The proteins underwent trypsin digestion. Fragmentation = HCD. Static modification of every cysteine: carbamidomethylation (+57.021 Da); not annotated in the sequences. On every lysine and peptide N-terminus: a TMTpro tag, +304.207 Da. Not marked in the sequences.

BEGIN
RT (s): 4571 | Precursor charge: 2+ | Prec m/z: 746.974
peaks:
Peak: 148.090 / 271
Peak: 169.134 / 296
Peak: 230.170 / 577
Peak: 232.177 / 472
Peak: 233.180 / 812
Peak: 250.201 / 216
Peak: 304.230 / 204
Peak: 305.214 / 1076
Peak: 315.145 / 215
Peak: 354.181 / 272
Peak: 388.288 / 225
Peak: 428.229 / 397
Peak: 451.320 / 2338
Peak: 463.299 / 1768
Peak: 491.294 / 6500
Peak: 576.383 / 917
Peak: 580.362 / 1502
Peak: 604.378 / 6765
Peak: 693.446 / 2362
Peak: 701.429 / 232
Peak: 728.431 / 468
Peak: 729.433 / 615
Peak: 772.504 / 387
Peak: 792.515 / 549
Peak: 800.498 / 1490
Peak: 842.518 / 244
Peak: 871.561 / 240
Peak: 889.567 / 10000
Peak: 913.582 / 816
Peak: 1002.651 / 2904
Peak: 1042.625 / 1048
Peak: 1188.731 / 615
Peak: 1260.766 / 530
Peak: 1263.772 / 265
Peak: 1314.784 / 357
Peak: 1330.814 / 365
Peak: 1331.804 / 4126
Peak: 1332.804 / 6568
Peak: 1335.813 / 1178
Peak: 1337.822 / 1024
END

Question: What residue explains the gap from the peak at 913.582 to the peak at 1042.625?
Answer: Gap of 129.043 observed, consistent with residue mass 129.043 for glutamate (E).

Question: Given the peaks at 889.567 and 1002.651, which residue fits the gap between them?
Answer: The separation is 113.084, consistent with leucine or isoleucine (L/I) at residue mass 113.084.

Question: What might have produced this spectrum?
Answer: WLPVLEK (very high)

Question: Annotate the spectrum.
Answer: 305.214 (cleaved tag), 451.320 (y1), 463.299 (a1), 491.294 (b1), 576.383 (a2), 580.362 (y2), 604.378 (b2), 693.446 (y3), 701.429 (b3), 772.504 (a4), 792.515 (y4), 800.498 (b4), 871.561 (y5-H2O), 889.567 (y5), 913.582 (b5), 1002.651 (y6), 1042.625 (b6)

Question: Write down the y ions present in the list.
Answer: y1, y2, y3, y4, y5 and y6.

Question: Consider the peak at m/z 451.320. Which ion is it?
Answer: The peak at m/z 451.320 comes from y1, that is, the last residue (K), charge 1+.

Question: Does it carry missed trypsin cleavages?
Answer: No missed cleavages.

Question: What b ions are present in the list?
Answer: b1, b2, b3, b4, b5 and b6.